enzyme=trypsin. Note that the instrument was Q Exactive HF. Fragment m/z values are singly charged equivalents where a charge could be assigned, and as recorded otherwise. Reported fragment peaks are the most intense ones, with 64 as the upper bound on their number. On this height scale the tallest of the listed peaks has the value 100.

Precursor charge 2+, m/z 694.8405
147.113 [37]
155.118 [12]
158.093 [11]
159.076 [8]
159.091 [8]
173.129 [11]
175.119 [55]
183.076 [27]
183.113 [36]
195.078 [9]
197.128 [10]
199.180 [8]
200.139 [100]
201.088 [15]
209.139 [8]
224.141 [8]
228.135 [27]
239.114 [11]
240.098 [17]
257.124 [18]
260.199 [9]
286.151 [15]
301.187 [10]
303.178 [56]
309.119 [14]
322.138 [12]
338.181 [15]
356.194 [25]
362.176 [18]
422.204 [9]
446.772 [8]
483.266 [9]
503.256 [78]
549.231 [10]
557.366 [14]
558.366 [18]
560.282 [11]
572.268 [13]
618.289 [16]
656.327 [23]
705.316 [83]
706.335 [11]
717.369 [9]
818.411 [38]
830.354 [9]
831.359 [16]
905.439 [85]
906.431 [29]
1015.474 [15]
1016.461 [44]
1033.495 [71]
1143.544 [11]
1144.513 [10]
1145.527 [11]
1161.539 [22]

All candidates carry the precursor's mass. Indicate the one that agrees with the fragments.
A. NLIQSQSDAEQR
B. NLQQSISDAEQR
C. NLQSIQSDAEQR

B = NLQQSISDAEQR. Matches (b and y ions) = 7 for A, 11 for B and 9 for C.

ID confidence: confident, 99%
Peak assignments: y1 +R 175.119, y2 +Q 303.178, y4 +AE 503.256, y5 +D 618.289, y6 +S 705.316, y7 +I 818.411, y8 +S 905.439, y9 +Q 1033.495, y10 +Q 1161.539, b2 +NL 228.135, b3 +Q 356.194, y1-NH3 158.093, y2-NH3 286.151, y9-H2O 1015.474, y9-NH3 1016.461, y10-H2O 1143.544, y10-NH3 1144.513, y10-H2O++ 572.268, b3-H2O 338.181, a2 200.139, AE-H2O internal 183.076, AE internal 201.088, QQ internal 257.124